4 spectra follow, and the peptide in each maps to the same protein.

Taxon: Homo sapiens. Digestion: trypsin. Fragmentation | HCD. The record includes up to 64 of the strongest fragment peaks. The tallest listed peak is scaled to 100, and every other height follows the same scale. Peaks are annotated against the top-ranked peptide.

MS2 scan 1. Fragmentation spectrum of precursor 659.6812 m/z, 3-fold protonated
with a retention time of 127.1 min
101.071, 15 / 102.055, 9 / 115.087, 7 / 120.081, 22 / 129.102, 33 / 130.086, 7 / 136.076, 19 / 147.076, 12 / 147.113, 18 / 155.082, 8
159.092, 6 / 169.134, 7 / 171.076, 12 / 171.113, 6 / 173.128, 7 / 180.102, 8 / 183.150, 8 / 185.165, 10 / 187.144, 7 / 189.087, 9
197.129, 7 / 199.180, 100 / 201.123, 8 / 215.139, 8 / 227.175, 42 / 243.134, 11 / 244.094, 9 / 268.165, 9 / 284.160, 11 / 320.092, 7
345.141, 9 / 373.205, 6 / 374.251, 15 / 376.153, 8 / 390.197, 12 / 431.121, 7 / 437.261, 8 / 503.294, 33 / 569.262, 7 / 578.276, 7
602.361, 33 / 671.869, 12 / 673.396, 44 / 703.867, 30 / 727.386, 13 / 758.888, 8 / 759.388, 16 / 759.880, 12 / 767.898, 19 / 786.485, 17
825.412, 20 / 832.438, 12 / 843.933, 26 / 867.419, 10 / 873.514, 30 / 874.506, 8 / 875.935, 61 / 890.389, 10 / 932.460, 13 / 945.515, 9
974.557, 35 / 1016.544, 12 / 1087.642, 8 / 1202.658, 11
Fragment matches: immonium Q at 101.071, immonium E at 102.055, y1-H2O at 129.102, y1-NH3 at 130.086, y1 at 147.113, internal TS-H2O at 171.076, internal AV at 171.113, internal SL-CO at 173.128, internal LT-CO at 187.144, internal TS at 189.087, internal LT-H2O at 197.129, a2 at 199.180, internal SL at 201.123, internal LT at 215.139, b2 at 227.175, internal DQ at 244.094, internal GM(+15.99)D at 320.092, internal TDQ at 345.141, internal TSLA at 373.205, y3 at 374.251, internal M(+15.99)DL at 376.153, y8++ at 437.261, y4 at 503.294, y5 at 602.361, y13-CH4SO++ at 671.869, y6 at 673.396, y13++ at 703.867, y14-H2O++ at 758.888, y14-NH3++ at 759.388, y14++ at 767.898, y7 at 786.485, y15++ at 825.412, y16-CH4SO++ at 843.933, y16-NH3++ at 867.419, y8 at 873.514, y16++ at 875.935, b8 at 890.389, y9 at 974.557, y10 at 1087.642
First choice: ILTDQGM(+15.99)DLTSLAVEARK
Reliability: firm

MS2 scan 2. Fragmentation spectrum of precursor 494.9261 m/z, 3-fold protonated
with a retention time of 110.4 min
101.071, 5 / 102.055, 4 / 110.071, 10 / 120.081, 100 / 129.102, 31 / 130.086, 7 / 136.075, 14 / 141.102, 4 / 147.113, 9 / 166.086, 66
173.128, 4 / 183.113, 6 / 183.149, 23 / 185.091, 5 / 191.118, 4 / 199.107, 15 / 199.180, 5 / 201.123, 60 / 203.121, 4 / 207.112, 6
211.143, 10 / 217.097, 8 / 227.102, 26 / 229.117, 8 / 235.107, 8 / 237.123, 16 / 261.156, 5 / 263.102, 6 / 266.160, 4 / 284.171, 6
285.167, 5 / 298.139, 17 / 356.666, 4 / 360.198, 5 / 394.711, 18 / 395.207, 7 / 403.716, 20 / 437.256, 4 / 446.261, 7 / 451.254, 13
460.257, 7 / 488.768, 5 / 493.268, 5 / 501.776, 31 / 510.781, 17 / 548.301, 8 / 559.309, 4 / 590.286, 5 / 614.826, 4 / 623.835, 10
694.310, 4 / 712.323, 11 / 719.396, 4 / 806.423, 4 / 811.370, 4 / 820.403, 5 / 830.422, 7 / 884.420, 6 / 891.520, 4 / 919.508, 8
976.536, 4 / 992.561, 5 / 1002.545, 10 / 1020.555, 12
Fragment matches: a1 at 101.071, immonium E at 102.055, immonium H at 110.071, immonium F at 120.081, y1 at 166.086, internal SL-CO at 173.128, internal SL-H2O at 183.113, internal TP at 199.107, internal SL at 201.123, internal PE at 227.102, y2 at 237.123, b2 at 285.167, internal PEA at 298.139, b6++ at 360.198, b7-H2O++ at 394.711, b7-NH3++ at 395.207, b7++ at 403.716, b8-H2O++ at 451.254, b8++ at 460.257, b9-H2O++ at 501.776, b9++ at 510.781, b10++ at 559.309, b11-H2O++ at 614.826, b11++ at 623.835, b6 at 719.396, b7 at 806.423, b8 at 919.508, a9 at 992.561, b9-H2O at 1002.545, b9 at 1020.555
First choice: QRPHSLSITPEAF
Reliability: firm

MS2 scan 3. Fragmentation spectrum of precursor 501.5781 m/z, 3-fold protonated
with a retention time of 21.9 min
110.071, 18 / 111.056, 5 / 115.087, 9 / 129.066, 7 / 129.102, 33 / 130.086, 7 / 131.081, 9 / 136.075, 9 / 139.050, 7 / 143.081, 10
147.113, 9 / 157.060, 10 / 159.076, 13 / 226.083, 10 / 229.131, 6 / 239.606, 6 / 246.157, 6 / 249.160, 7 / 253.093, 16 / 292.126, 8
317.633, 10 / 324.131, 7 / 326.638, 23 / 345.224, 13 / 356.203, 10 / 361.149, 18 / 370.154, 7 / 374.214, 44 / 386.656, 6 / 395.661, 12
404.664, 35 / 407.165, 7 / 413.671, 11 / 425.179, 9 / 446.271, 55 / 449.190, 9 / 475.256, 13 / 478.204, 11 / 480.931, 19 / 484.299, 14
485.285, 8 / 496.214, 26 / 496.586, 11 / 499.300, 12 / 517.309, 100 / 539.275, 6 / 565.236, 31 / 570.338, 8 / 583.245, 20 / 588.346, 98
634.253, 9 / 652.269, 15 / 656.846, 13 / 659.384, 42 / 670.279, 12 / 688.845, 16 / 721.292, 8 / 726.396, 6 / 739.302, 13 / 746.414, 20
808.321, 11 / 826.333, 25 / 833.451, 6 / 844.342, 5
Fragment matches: immonium H at 110.071, internal AA-CO at 115.087, internal AS-CO at 131.081, internal AA at 143.081, internal AS at 159.076, y2-NH3 at 229.131, b5-H2O++ at 239.606, y2 at 246.157, b2 at 253.093, b6++ at 292.126, b3 at 324.131, b7-H2O++ at 326.638, y3 at 345.224, b8-H2O++ at 370.154, b4-H2O at 407.165, b9-H2O++ at 413.671, b4 at 425.179, y4 at 446.271, b10-H2O++ at 449.190, b5-H2O at 478.204, b5 at 496.214, y5-H2O at 499.300, y5 at 517.309, b6-H2O at 565.236, y6-H2O at 570.338, b6 at 583.245, y6 at 588.346, b7-H2O at 652.269, y7 at 659.384, b7 at 670.279, b8-H2O at 739.302, y8 at 746.414, b9-H2O at 826.333, y9 at 833.451, b9 at 844.342
First choice: HDATASSSSAAATVRA
Reliability: firm

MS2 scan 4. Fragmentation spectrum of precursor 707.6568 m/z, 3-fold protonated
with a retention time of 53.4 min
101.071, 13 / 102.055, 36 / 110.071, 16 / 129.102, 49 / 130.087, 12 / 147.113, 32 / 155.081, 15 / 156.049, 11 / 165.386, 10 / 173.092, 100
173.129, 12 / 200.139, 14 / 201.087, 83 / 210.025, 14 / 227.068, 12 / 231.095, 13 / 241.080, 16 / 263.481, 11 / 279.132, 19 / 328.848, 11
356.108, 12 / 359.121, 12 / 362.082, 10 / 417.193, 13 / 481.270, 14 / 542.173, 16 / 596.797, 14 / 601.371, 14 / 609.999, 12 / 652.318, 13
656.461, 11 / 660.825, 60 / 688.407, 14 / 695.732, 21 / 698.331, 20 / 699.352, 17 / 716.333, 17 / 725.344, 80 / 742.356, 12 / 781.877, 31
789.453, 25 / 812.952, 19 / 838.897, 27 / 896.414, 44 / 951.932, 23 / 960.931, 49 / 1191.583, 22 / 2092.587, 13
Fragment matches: immonium E at 102.055, y1-H2O at 129.102, y1-NH3 at 130.087, y1 at 147.113, a2 at 173.092, y2-H2O at 200.139, b2 at 201.087, y10++ at 481.270, b5-NH3 at 542.173, y6 at 601.371, y13-NH3++ at 652.318, y13++ at 660.825, y7 at 688.407, y14-H2O++ at 716.333, y14++ at 725.344, y15++ at 781.877, y8 at 789.453, y16++ at 838.897, y17++ at 896.414, y18-H2O++ at 951.932, y18++ at 960.931, y12 at 1191.583
First choice: AEEDNLEEDDTATSGRGLAK
Reliability: firm

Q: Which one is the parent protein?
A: Protein bassoon (BSN, Q9UPA5).